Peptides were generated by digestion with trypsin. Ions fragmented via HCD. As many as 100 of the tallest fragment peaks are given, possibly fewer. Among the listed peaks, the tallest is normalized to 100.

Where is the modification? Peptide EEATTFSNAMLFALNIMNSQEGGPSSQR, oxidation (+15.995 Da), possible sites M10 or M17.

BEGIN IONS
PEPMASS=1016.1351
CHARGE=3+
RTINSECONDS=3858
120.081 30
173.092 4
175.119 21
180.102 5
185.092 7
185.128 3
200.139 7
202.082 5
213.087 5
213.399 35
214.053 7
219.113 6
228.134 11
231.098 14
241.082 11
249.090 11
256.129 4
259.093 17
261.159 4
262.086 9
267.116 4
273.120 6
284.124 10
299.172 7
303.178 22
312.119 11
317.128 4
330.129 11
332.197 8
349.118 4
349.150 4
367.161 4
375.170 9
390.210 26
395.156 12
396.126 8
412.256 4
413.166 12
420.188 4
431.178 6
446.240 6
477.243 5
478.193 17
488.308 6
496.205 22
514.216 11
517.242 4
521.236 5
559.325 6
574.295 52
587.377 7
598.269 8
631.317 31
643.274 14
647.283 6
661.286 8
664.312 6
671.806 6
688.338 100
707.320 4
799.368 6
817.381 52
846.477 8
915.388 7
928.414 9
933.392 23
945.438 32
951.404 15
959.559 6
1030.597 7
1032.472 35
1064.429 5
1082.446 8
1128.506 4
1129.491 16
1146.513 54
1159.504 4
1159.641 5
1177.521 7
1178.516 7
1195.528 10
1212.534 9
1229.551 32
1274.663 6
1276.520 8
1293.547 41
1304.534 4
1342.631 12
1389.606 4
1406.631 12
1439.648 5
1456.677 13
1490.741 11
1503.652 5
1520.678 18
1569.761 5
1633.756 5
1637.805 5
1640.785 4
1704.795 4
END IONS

With the modification at M17, the peptide reads EEATTFSNAMLFALNIM[Oxidation]NSQEGGPSSQR. The site that agrees with y12 at 1293.547, y13 at 1406.631 and y14 at 1520.678 is M17 and not M10.

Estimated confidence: 99%
Peak labels:
  120.08 imm. F
  173.09 internal AT
  175.12 y1
  185.09 internal PS
  185.13 internal AL
  200.14 internal LN-CO
  202.08 internal SN
  219.11 internal FA
  228.13 internal LN
  231.10 a2
  241.08 b2-H2O
  259.09 b2
  261.16 internal LF
  262.09 internal M[Oxidation]N
  273.12 internal SNA
  299.17 internal ALN
  303.18 y2
  312.12 b3-H2O
  317.13 internal NAM
  330.13 b3
  332.20 internal LFA
  349.12 internal M[Oxidation]NS
  349.15 internal FSN
  375.17 internal NIM[Oxidation]
  390.21 y3
  412.26 internal ALNI
  413.17 b4-H2O
  420.19 internal FSNA
  431.18 b4
  446.24 internal FALN
  477.24 y4
  514.22 b5-H2O
  574.30 y5
  631.32 y6
  647.28 y12++
  661.29 b6-H2O
  688.34 y7
  799.37 y8-H2O
  817.38 y8
  928.41 y9-NH3
  933.39 b9-H2O
  945.44 y9
  951.40 b9
  1032.47 y10
  1064.43 b10-H2O
  1082.45 b10
  1128.51 y11-H2O
  1129.49 y11-NH3
  1146.51 y11
  1177.52 b11-H2O
  1178.52 b11-H2O 13C
  1195.53 b11
  1229.55 y12-CH4SO
  1276.52 y12-NH3
  1293.55 y12
  1342.63 y13-CH4SO
  1389.61 y13-NH3
  1406.63 y13
  1456.68 y14-CH4SO
  1503.65 y14-NH3
  1520.68 y14
  1569.76 y15-CH4SO
  1633.76 y15
  1704.80 y16
Likely co-fragmented peptide: TM[Oxidation]M[Oxidation]FSEDEALC[Carbamidomethyl]VVDLLK [z=2] - b2 249.09, b3 396.13, y4 488.31, y5 587.38, y7 846.48, y8 959.56, y9 1030.60, y10 1159.64, y11 1274.66, y13 1490.74, y14 1637.81